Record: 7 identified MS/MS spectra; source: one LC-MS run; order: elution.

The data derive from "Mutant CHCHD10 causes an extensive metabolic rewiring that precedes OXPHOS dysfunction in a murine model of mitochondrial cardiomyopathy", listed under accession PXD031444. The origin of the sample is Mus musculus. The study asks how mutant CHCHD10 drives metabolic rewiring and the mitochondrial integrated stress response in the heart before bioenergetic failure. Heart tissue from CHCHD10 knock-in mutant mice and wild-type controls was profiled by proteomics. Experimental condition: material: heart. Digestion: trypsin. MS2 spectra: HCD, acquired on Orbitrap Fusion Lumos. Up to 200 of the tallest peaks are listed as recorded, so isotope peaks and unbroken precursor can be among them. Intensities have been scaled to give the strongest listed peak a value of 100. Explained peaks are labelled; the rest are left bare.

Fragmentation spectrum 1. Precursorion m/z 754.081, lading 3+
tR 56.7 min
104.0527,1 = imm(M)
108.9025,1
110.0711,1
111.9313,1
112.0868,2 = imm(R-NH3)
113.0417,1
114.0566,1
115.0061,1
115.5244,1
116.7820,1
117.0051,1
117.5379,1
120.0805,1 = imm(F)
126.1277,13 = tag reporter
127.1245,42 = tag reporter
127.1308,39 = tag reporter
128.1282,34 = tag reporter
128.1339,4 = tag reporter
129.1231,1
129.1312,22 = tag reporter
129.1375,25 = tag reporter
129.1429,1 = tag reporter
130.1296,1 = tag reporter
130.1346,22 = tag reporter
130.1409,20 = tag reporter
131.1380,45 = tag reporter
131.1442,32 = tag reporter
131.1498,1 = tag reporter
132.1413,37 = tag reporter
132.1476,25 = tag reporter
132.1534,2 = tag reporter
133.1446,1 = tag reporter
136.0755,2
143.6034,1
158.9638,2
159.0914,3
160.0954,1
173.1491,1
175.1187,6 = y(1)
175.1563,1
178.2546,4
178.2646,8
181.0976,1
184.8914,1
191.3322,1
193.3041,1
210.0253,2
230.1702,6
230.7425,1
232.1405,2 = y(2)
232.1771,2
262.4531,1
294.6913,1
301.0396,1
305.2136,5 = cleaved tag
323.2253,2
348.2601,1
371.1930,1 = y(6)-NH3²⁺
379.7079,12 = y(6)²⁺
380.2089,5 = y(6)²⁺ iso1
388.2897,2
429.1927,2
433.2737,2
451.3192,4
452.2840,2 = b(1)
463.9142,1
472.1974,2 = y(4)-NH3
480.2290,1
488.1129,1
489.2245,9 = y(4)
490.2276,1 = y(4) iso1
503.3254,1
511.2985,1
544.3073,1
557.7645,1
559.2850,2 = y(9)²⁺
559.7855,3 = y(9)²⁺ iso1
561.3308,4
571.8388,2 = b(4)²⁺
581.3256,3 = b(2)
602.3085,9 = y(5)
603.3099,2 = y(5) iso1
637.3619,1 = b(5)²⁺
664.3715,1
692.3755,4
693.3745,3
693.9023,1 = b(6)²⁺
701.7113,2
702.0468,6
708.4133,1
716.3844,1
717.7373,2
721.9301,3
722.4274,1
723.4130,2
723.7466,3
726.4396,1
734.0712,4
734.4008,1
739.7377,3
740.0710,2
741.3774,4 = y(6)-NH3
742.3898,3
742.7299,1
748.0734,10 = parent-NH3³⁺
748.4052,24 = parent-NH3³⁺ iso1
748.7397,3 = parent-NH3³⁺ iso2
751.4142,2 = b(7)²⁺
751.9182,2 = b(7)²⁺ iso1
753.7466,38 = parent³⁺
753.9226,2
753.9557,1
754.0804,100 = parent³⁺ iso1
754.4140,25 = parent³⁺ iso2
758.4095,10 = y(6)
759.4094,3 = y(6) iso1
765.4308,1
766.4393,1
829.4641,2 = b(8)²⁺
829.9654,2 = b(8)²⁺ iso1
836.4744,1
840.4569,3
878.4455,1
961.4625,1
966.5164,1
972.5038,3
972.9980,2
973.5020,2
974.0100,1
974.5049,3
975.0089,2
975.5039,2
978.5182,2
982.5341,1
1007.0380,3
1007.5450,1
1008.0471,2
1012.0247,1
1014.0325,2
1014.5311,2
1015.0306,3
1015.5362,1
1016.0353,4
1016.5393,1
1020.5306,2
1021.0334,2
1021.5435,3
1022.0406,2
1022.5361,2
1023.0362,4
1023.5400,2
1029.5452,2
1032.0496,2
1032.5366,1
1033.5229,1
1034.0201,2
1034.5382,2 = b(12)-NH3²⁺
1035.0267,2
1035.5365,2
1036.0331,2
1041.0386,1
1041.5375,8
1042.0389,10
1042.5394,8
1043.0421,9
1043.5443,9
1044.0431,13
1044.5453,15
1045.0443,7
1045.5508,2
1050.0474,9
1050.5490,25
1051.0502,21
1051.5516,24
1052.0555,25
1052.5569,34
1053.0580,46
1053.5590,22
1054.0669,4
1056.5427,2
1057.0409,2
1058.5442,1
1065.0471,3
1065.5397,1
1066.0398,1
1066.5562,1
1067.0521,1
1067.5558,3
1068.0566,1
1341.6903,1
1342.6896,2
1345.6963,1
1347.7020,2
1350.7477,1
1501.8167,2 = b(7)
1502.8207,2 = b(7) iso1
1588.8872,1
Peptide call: (tmtpro)-FEK(tmtpro)EMIDRIPC(cam)GR with an M+1 precursor
Confidence: secure, 99%
Monoisotopic mass: 2258.2161 Da | Protein match: 2,4-dienoyl-CoA reductase [(3E)-enoyl-CoA-producing], mitochondrial (Decr1, Q9CQ62)

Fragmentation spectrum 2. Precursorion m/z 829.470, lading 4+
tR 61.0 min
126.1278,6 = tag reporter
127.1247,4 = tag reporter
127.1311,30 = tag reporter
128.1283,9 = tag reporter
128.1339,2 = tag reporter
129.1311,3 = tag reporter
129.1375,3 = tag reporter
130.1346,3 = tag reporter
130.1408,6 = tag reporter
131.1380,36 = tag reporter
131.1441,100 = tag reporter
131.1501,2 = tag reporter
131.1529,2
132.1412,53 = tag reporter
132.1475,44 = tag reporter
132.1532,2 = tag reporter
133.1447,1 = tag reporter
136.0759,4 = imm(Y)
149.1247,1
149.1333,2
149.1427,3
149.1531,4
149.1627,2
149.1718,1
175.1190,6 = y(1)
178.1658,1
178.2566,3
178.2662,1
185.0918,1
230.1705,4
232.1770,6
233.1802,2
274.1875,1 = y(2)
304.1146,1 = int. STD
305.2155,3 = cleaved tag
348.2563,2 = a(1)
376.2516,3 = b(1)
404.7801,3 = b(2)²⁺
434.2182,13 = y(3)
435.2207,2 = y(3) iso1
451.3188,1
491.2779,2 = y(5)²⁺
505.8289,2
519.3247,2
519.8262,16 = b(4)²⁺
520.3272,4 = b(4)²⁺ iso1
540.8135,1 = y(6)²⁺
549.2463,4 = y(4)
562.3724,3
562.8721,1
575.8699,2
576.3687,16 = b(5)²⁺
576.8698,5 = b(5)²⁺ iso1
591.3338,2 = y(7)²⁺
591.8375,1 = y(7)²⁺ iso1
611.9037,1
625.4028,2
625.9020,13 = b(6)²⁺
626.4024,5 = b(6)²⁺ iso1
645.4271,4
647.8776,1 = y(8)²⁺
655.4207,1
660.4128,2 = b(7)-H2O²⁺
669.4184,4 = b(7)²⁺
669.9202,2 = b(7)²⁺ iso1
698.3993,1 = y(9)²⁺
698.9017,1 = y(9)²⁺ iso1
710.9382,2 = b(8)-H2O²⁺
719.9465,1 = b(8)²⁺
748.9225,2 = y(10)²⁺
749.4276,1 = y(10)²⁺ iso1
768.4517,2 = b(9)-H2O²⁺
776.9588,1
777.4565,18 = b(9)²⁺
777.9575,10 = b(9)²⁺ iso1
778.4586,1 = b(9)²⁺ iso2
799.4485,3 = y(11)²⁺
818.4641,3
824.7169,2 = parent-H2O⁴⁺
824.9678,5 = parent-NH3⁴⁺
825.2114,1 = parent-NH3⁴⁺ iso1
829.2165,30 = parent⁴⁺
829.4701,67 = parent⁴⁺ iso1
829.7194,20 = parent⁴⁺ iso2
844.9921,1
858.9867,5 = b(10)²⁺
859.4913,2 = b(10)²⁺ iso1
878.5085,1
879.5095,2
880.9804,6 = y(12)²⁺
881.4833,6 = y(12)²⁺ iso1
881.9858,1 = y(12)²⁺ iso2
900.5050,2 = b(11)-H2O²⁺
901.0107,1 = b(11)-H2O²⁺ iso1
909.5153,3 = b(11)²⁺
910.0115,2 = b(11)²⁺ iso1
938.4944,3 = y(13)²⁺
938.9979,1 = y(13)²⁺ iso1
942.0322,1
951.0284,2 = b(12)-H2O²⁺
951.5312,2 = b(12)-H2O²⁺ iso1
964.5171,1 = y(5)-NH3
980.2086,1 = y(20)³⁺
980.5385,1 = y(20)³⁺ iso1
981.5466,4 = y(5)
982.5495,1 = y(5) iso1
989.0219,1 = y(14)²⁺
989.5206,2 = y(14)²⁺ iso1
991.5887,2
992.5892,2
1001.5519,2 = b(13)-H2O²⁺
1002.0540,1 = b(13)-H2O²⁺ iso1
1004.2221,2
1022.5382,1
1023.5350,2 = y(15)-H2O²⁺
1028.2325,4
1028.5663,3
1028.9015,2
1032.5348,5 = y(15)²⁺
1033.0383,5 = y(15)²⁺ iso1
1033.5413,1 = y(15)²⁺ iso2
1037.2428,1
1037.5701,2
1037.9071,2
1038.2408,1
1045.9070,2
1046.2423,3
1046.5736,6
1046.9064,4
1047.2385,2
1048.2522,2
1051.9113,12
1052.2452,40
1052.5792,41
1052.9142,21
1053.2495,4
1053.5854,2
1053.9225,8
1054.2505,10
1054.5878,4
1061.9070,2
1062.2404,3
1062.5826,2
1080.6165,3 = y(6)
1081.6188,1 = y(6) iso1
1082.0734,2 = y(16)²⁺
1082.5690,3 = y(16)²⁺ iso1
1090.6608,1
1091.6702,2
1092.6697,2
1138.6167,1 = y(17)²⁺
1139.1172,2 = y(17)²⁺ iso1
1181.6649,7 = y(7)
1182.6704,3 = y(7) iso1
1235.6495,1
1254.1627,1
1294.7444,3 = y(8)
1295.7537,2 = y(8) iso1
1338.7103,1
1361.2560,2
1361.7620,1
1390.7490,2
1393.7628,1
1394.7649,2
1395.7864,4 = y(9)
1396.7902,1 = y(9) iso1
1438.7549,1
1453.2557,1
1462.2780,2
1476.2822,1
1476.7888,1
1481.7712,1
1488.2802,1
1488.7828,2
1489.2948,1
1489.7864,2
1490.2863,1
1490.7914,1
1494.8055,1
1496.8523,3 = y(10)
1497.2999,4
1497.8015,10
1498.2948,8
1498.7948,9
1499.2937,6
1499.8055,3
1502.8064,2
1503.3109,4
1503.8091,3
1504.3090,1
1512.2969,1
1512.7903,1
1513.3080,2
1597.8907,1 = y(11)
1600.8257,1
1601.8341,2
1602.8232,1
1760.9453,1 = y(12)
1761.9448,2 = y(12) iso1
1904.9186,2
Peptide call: (tmtpro)-AK(tmtpro)TEIVSTDYTTTLTVK(tmtpro)DC(cam)VR with an M+1 precursor
Confidence: secure, 99%
Monoisotopic mass: 3312.8421 Da | Protein match: Titin (Ttn, A2ASS6)

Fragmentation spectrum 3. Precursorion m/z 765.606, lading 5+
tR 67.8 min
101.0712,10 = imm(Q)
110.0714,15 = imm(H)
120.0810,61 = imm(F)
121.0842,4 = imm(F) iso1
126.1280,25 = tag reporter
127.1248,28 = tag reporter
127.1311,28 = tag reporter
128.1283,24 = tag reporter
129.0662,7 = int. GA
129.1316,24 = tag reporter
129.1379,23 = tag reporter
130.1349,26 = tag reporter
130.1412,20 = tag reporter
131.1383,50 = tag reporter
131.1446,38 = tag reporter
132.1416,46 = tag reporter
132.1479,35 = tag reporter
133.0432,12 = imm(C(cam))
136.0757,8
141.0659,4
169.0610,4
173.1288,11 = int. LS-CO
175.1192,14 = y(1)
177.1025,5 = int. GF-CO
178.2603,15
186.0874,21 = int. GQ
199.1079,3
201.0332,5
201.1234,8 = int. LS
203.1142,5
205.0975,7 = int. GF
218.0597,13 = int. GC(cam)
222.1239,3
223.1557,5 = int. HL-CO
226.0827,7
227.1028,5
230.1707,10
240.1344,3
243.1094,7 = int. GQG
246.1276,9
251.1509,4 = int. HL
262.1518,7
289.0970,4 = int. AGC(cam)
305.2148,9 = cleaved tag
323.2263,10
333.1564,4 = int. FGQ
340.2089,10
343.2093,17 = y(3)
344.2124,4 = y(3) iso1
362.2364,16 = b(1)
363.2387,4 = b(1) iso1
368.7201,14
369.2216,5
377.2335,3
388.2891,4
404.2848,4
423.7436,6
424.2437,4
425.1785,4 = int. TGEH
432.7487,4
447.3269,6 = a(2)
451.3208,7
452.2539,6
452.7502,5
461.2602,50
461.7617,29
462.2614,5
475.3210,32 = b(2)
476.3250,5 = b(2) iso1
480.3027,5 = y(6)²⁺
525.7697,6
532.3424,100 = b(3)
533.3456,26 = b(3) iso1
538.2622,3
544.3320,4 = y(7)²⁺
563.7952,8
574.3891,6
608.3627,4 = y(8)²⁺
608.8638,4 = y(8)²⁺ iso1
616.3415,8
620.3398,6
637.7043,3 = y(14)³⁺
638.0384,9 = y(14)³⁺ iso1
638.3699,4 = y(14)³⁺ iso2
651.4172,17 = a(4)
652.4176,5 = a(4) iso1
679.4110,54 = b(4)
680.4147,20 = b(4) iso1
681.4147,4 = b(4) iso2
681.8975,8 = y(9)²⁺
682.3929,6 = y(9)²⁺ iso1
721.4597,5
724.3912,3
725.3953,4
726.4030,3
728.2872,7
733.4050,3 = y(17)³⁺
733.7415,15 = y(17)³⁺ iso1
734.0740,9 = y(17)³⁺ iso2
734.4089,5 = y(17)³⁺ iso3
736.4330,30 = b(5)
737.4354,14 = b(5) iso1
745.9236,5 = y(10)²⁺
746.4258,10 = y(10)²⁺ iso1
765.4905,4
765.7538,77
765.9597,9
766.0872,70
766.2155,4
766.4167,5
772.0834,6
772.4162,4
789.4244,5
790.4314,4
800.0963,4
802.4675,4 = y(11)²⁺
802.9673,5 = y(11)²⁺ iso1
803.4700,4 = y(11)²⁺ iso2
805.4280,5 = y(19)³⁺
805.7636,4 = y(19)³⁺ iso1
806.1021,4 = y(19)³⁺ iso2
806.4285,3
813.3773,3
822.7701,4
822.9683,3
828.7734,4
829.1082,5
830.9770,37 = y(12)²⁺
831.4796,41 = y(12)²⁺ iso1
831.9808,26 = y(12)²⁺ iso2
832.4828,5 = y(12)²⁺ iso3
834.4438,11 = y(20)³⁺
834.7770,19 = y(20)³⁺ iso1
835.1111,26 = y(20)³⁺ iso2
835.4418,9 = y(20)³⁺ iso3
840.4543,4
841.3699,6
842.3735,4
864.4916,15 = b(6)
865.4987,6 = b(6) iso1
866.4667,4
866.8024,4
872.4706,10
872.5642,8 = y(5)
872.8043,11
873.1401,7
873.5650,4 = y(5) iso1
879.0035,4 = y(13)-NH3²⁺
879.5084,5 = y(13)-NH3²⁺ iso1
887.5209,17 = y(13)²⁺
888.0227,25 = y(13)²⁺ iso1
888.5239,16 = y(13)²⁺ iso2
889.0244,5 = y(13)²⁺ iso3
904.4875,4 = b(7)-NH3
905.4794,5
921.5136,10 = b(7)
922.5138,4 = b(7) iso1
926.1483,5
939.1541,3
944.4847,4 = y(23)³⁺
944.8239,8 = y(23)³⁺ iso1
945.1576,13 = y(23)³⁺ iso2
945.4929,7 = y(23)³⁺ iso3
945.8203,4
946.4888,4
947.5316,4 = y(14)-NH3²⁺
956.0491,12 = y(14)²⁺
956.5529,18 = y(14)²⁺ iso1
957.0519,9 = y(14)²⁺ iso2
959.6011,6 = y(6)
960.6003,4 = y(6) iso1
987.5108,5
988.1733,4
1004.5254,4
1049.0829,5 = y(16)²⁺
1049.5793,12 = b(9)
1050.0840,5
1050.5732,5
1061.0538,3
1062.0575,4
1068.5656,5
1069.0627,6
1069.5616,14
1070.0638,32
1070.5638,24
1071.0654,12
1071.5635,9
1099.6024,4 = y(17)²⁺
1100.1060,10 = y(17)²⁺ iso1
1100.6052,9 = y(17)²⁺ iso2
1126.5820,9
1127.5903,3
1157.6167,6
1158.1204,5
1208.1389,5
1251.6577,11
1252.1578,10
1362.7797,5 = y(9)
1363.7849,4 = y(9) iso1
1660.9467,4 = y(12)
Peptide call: (tmtpro)-GIGFGQGAGC(cam)LSTDTGEHLGLQFQQSPK(tmtpro)PAR with an M+1 precursor
Confidence: secure, 99%
Monoisotopic mass: 3821.9768 Da | Protein match: Cysteine and glycine-rich protein 3 (Csrp3, P50462)

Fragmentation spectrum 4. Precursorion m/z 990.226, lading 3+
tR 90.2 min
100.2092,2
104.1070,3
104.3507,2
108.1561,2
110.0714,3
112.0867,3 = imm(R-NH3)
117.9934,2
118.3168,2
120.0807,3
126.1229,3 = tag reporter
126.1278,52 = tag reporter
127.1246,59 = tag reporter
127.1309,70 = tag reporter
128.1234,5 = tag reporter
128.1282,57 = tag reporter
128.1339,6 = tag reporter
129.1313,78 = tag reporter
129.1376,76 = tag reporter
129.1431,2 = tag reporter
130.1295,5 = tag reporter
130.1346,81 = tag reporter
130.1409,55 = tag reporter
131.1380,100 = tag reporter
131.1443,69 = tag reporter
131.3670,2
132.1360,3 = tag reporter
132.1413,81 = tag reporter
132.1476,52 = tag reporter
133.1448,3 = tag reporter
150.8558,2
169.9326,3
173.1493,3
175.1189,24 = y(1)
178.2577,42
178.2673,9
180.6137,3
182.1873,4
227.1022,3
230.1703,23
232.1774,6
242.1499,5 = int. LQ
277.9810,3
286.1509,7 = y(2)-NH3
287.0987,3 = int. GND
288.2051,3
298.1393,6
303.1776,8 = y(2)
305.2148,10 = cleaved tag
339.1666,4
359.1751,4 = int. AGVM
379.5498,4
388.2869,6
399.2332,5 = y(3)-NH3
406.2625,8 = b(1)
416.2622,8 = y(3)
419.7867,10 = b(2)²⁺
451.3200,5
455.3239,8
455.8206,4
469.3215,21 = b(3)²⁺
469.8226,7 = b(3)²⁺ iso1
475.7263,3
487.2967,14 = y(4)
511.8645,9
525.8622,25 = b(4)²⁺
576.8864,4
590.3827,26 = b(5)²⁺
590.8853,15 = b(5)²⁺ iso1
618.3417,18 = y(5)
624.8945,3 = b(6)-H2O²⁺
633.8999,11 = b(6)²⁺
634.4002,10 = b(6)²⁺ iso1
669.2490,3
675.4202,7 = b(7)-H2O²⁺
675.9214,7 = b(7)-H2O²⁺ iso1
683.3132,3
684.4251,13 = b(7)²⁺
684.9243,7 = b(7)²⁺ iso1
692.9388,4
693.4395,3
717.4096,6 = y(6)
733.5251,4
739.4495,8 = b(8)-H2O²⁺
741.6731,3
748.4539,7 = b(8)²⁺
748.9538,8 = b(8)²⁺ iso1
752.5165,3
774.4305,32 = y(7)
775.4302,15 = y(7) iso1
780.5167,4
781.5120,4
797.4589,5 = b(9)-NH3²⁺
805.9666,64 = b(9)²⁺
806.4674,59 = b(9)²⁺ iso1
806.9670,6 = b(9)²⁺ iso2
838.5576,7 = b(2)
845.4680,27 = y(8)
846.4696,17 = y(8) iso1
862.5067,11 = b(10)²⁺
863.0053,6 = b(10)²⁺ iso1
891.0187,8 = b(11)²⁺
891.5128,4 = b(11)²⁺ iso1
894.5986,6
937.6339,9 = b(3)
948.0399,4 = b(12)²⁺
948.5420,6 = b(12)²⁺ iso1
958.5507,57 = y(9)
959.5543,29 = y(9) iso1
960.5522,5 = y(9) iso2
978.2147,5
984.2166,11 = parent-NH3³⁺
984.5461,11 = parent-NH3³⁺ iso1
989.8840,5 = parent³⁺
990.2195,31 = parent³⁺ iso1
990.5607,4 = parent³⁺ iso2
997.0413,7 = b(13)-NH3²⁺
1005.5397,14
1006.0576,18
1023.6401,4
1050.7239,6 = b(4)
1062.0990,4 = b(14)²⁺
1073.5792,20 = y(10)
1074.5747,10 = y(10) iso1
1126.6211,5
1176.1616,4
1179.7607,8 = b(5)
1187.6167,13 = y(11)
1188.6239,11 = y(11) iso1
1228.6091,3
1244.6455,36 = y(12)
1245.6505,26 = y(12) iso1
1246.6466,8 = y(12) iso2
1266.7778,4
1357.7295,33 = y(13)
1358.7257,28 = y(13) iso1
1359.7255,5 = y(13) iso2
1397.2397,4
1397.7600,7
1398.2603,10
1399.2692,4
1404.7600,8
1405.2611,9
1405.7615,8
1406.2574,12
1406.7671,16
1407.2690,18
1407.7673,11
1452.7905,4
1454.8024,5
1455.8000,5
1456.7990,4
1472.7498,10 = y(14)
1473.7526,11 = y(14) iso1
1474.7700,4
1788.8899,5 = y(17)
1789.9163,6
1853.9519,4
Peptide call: (tmtpro)-TK(tmtpro)VIESTQDLGNDLAGVMALQR with an M+1 precursor
Confidence: secure, 99%
Monoisotopic mass: 2966.6356 Da | Protein match: Spectrin beta chain, non-erythrocytic 1 (Sptbn1, Q62261)

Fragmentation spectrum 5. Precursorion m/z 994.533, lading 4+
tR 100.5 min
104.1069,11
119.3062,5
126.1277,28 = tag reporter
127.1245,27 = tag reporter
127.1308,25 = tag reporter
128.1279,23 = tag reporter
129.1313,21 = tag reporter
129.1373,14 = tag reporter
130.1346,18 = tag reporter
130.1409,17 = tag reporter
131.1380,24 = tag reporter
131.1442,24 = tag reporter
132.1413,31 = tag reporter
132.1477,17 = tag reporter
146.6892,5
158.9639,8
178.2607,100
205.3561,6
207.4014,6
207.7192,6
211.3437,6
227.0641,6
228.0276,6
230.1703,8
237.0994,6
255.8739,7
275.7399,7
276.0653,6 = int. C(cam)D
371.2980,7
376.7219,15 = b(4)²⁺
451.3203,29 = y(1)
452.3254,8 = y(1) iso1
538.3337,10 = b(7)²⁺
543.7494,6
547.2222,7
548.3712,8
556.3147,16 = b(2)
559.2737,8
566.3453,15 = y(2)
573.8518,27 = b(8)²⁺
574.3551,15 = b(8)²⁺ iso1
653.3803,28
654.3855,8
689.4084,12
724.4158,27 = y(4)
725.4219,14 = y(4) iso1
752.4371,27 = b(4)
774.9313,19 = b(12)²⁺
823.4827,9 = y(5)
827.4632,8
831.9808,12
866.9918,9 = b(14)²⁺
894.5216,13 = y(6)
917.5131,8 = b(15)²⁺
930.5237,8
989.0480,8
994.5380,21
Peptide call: (tmtpro)-NHPVPILAMVN(deam)GLATAAGC(cam)QLVASC(cam)DIAVASDK(tmtpro) with an M+2 precursor
Confidence: probable, 90%
Monoisotopic mass: 3972.0768 Da | Protein match: Enoyl-CoA hydratase domain-containing protein 3, mitochondrial (Echdc3, Q9D7J9)

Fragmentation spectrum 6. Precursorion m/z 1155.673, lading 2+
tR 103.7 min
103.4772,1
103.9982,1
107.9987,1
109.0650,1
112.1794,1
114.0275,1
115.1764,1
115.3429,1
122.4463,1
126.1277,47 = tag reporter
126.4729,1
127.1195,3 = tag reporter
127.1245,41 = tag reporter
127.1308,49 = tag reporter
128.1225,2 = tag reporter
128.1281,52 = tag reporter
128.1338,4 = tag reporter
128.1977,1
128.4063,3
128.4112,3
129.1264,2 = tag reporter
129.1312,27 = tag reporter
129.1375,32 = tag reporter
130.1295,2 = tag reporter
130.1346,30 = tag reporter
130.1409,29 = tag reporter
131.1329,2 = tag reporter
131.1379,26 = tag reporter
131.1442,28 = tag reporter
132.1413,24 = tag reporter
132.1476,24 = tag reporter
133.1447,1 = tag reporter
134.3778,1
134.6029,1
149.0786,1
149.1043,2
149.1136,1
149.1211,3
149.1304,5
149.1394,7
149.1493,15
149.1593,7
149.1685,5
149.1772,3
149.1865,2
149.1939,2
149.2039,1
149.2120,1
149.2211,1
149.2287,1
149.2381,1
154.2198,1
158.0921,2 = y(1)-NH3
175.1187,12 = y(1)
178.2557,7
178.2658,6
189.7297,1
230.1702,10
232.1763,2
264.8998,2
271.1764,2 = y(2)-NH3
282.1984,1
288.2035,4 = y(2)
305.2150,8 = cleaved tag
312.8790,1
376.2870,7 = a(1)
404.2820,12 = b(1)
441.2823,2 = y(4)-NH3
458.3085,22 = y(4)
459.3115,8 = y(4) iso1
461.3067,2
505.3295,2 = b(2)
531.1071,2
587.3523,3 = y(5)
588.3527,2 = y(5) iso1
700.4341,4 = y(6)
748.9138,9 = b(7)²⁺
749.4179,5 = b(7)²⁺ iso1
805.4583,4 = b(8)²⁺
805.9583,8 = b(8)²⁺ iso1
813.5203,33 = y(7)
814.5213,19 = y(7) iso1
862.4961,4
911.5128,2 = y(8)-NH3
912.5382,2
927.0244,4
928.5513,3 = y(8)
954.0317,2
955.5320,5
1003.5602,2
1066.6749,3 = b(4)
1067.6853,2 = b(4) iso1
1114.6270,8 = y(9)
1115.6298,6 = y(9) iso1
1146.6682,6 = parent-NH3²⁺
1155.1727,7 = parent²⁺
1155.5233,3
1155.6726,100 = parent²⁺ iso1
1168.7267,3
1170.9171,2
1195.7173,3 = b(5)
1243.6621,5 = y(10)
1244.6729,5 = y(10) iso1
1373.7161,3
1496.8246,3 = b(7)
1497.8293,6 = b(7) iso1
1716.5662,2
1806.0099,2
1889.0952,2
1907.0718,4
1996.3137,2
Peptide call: (tmtpro)-VTK(tmtpro)EEWDIIEGLIR with an M+1 precursor
Confidence: secure, 99%
Monoisotopic mass: 2308.3288 Da | Protein match: 2,4-dienoyl-CoA reductase [(3E)-enoyl-CoA-producing], mitochondrial (Decr1, Q9CQ62)

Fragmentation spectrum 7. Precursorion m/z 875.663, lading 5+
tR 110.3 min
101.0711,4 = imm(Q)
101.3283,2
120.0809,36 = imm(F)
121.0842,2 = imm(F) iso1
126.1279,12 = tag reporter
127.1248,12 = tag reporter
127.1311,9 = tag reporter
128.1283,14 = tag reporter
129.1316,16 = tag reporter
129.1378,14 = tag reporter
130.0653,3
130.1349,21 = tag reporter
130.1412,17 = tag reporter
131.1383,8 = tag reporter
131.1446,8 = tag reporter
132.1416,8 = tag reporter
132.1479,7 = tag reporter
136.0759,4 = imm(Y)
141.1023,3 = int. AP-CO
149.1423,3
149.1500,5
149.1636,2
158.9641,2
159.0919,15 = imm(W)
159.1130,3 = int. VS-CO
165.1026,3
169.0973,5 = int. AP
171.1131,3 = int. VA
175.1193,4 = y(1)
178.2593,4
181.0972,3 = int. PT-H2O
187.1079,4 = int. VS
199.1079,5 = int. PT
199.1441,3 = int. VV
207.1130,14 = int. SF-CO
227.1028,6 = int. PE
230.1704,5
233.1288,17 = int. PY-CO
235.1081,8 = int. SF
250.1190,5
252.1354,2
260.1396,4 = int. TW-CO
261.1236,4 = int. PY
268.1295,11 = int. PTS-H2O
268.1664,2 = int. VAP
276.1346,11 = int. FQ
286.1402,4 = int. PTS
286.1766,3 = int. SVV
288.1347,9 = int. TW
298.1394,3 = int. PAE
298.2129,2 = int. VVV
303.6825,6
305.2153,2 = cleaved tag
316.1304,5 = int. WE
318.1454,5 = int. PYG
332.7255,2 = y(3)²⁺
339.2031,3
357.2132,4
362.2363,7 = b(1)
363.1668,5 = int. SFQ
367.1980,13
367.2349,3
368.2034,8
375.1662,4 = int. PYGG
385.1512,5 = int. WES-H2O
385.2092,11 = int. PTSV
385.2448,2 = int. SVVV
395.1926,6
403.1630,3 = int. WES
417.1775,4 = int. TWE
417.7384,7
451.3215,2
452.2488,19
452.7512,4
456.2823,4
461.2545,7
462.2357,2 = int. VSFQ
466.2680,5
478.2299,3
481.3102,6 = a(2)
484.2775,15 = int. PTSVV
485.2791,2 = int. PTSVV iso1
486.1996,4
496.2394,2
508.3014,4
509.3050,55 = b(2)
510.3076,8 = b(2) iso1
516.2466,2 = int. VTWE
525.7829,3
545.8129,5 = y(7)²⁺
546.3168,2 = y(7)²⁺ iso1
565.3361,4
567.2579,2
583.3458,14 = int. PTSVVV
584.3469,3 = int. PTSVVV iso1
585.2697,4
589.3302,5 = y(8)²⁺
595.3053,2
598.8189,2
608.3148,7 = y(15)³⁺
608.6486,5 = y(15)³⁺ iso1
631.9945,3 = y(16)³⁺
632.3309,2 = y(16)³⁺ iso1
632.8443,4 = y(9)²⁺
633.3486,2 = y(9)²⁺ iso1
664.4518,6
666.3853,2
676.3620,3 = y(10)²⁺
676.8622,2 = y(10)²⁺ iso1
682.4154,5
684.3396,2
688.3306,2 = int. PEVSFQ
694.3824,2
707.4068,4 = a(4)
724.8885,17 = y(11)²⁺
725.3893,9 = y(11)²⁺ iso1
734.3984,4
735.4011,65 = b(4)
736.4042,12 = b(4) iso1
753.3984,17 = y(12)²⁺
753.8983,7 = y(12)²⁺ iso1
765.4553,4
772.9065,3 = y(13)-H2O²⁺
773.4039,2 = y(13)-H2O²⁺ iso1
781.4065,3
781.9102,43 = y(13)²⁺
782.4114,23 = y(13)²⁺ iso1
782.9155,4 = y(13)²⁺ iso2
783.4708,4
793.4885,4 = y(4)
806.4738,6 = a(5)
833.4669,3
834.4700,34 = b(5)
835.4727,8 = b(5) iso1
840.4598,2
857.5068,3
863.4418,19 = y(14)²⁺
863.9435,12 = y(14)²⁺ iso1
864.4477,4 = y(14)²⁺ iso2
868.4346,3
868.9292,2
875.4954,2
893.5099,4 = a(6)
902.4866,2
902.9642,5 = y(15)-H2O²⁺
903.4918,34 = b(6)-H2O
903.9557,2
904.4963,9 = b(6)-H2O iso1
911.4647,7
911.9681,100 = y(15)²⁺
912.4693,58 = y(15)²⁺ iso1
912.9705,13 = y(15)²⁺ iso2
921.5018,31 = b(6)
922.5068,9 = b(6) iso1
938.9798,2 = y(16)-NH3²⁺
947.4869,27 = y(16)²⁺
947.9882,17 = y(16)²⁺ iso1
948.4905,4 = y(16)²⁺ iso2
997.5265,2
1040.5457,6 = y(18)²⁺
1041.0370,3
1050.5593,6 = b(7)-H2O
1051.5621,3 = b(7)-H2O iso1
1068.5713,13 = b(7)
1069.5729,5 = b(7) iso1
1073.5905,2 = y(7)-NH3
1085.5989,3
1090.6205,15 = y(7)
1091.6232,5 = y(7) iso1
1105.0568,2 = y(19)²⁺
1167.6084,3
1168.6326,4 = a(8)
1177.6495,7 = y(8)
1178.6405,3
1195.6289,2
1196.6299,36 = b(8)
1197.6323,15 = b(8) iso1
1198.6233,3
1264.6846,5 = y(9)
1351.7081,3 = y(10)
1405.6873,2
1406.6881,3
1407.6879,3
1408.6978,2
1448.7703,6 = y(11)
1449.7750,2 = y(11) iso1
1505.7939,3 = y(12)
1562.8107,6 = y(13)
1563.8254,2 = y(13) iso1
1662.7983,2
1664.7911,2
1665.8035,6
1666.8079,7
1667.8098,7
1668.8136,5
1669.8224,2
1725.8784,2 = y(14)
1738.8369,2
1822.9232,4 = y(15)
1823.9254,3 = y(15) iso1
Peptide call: (tmtpro)-GFPEVSFQPTSVVVVTWESVAPYGGPSSSPAEEGK(tmtpro)R with an M+1 precursor
Confidence: secure, 99%
Monoisotopic mass: 4372.2513 Da | Protein match: Nidogen-1 (Nid1, P10493)